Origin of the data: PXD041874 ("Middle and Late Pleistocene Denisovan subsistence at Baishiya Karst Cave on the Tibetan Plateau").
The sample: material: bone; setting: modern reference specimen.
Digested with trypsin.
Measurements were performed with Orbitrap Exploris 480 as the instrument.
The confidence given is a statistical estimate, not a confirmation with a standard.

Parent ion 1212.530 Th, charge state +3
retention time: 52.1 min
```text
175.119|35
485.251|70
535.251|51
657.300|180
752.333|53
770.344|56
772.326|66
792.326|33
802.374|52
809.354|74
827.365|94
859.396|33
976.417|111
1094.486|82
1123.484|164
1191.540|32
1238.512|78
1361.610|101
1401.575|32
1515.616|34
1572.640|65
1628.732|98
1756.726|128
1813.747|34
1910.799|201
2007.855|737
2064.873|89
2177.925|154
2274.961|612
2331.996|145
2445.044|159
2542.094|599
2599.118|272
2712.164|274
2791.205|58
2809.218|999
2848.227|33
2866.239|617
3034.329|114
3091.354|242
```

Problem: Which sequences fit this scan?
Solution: {"GSQGSQGPAGPP[Oxidation]GPP[Oxidation]GPP[Oxidation]GPPGPSGGGYDFGFDGDFYR": "85%"}

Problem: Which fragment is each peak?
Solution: 175.119 y1; 485.251 y3; 657.300 y5; 772.326 y6; 976.417 y8; 1123.484 y9; 1238.512 y10; 1401.575 y11; 1515.616 y13; 1572.640 y14; 1756.726 y16; 1813.747 y17; 1910.799 y18; 2007.855 y19; 2064.873 y20; 2177.925 y21; 2274.961 y22; 2331.996 y23; 2445.044 y24; 2542.094 y25; 2599.118 y26; 2712.164 y27; 2809.218 y28; 2866.239 y29; 3034.329 y31; 3091.354 y32; 770.344 b9; 827.365 b10; 1094.486 b13; 1191.540 b14; 1361.610 b16; 1628.732 b19; 2791.205 y28-H2O; 2848.227 y29-H2O; 752.333 b9-H2O; 809.354 b10-H2O; 535.251 internal PP[Oxidation]GPP[Oxidation]G

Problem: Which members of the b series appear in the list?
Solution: b9, b10, b13, b14, b16 and b19.

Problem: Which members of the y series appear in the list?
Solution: y1, y3, y5, y6, y8, y9, y10, y11, y13, y14, y16, y17, y18, y19, y20, y21, y22, y23, y24, y25, y26, y27, y28, y29, y31 and y32.

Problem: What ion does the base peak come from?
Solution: At m/z 2809.218 the ion is y28, which denotes the last 28 residues (PPGPPGPPGPPGPSGGGYDFGFDGDFYR), charge 1+.